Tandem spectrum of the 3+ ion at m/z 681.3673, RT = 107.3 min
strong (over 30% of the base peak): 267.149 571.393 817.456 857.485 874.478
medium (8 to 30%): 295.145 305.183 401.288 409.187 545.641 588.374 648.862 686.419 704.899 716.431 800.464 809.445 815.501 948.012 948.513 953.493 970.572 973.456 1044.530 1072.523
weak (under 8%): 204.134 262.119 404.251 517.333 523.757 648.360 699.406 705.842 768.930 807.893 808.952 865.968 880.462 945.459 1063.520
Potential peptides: not identified

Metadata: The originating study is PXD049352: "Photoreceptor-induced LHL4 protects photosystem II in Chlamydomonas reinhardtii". Sample organism: Chlamydomonas reinhardtii. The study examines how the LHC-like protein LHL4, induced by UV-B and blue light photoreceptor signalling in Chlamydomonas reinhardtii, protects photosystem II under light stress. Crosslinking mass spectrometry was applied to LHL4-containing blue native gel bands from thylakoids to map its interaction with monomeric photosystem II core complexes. The protease used was trypsin. The mass spectrometer used for acquisition was Orbitrap Exploris 480.